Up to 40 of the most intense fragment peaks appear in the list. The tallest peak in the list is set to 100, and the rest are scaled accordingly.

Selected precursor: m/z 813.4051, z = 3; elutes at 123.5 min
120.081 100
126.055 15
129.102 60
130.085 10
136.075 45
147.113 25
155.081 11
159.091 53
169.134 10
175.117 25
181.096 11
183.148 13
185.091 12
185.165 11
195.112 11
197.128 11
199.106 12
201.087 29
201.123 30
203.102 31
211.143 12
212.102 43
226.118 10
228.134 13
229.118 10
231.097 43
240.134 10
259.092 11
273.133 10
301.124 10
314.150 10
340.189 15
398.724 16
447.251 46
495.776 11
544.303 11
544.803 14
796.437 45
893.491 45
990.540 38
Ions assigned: 181.096 = y(3) 2+ +ADR, 796.437 = y(7), 398.724 = y(7) 2+, 893.491 = y(8) +P, 447.251 = y(8) 2+, 990.540 = y(9) +P, 495.776 = y(9) 2+, 544.303 = y(10) 2+ +P, 136.075 = imm. Y, 544.803 = y(10) 2+ M+1
Proposed peptide: LRM[Oxidation]LYRDC[Carbamidomethyl]ARPPPPPLQADR, fairly confident
PTMs: oxidation on M3 and carbamidomethylation on C8 | Elemental formula: C105H172N34O29S2 | Calculated mass: 2437.2471 Da | Bond coverage: 5 of 19 | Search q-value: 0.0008 | Protein: HECT domain-containing protein (HECTD4, A0ABI7Y100) | Neutral mass: 2437.193 Da

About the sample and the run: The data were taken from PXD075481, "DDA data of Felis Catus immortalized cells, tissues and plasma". The biological material was derived from Felis catus. Sample details: material: brain tissue; health: healthy. Digestion of the proteins employed trypsin. Spectra were acquired by HCD fragmentation; the instrument was Q Exactive HF.